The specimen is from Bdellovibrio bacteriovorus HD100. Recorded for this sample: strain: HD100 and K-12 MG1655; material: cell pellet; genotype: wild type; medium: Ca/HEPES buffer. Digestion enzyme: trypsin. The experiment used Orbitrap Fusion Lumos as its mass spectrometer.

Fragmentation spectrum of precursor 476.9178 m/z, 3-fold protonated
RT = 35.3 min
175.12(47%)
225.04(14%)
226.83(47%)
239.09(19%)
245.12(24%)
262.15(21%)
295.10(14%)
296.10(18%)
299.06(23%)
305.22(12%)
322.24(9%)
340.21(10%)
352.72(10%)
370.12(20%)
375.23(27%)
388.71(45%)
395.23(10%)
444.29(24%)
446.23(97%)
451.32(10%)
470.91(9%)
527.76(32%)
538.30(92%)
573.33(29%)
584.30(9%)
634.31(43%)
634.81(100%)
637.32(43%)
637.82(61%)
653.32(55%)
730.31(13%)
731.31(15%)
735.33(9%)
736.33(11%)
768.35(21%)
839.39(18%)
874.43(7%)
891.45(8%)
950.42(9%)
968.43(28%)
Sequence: [TMTpro]-READDYISR
Reliability: 0.99
Modified residues: a TMTpro tag on the N-terminus; Elemental formula: C54[13C]7H98N16[15N]2O21; Theoretical neutral mass: 1427.7329 Da; Precursor error: -1.0 ppm; Share of listed intensity explained: 53%; Taxon: Bdellovibrio bacteriovorus; Precursor neutral mass: 1427.732 Da; Residues the ladder does not order: none
Ions assigned:
175.12 → y1
262.15 → y2
375.23 → y3
538.30 → y4
653.32 → y5
768.35 → y6
839.39 → y7
968.43 → y8
388.71 → b4 2+
891.45 → b5
446.23 → b5 2+
527.76 → b6 2+
584.30 → b7 2+
245.12 → y2-NH3
950.42 → y8-H2O
573.33 → b2-NH3
874.43 → b5-NH3
470.91 → prec-H2O 3+
305.22 → intact tag